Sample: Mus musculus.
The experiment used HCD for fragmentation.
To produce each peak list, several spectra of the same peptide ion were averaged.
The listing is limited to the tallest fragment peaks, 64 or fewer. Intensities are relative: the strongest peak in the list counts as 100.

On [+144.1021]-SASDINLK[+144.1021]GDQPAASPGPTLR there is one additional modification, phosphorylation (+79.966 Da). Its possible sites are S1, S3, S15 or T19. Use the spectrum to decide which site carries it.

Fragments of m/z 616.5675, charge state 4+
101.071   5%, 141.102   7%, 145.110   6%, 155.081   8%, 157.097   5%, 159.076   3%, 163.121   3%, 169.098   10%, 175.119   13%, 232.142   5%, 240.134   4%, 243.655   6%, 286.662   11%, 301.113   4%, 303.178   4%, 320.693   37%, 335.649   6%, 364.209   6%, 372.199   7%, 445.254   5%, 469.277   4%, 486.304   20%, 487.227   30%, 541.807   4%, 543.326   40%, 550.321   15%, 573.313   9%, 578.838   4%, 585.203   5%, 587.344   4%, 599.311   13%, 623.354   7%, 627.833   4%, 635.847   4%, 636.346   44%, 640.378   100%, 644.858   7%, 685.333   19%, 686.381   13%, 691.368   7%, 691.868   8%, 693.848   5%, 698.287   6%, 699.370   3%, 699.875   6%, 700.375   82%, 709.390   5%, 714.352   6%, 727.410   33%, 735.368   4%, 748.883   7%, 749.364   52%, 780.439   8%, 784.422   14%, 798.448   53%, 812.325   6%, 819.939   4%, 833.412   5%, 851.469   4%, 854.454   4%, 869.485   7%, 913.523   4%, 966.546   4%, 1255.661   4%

The site that agrees with b1 at 232.142 and b2 at 303.178 is S3 and not S1. A fit to b10 2+ at 685.333, y7 at 727.410 and y8 at 798.448 is obtained with S3 and not with S15. The signal assigned to y5 at 543.326, y6 at 640.378 and y8 at 798.448 is compatible with S3 and not with T19. The position is S3, as in [+144.1021]-SAS[+79.9663]DINLK[+144.1021]GDQPAASPGPTLR.

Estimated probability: 0.98
Fragment matches:
imm. Q 101.071
internal PA-CO 141.102
cleaved tag 145.110
internal PG 155.081
internal AS 159.076
internal PA 169.098
y1 175.119
b1 232.142
internal PAA 240.134
y4 2+ 243.655
internal GDQ 301.113
b2 303.178
y6 2+ 320.693
y7 2+ 364.209
b3-H3PO4 372.199
internal K[+144.1021]GD 445.254
y4-NH3 469.277
y4 486.304
b4-H3PO4 487.227
y5 543.326
b8-H3PO4 2+ 550.321
internal K[+144.1021]GDQ 573.313
b9-H3PO4 2+ 578.838
b4 585.203
b8 2+ 599.311
y6-NH3 623.354
b10-H3PO4 2+ 636.346
y6 640.378
b10 2+ 685.333
b5 698.287
b11-H3PO4 2+ 700.375
b6-H3PO4 714.352
y7 727.410
b11 2+ 749.364
y8-H2O 780.439
b13-H3PO4 2+ 784.422
y8 798.448
b6 812.325
b14-H3PO4 2+ 819.939
b13 2+ 833.412
y9-H2O 851.469
y9 869.485
y10 966.546